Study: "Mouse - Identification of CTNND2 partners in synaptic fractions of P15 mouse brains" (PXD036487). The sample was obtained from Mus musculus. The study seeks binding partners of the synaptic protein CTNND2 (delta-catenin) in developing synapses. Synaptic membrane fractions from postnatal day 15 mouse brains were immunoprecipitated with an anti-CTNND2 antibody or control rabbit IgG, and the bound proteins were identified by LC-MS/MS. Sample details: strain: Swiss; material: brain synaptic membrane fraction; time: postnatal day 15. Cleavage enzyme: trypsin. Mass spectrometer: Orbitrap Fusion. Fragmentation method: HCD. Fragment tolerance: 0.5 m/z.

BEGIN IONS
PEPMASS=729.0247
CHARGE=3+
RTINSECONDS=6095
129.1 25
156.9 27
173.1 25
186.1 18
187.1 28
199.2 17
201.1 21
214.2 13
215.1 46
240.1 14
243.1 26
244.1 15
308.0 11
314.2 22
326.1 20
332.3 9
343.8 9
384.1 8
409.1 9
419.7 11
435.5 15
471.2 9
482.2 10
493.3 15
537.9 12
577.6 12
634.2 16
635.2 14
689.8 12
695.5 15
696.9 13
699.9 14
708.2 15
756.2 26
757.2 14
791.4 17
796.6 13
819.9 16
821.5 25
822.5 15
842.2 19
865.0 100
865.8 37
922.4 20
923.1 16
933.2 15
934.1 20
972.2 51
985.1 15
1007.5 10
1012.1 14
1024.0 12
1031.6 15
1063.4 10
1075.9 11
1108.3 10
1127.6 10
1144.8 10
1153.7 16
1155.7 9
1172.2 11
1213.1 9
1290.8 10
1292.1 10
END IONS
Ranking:
- ELTLSMDELEENFRSMLK - 0.99
Chemical formula: C93H153N23O33S2
Theoretical neutral mass: 2184.0443 Da
Intensity explained: 33%
Bonds covered: 5 of 17
Source protein: Vacuolar protein sorting 13D (Vps13d, B1ART2)
Position in protein: 1303-1320
Taxon: Mus musculus
Residues the ladder does not order: E1-L2, T3-L4, D7-L9, E10-K18
Fragment assignments: y1-H2O at 129.1, a2 at 215.1, b2 at 243.1, b3-H2O at 326.1, y9++ at 577.6, y5 or y10++ at 634.2, y12++ at 756.2, y13++ at 821.5, y14++ at 865.0, y16++ at 972.2, y8-NH3 at 1007.5, y9 at 1153.7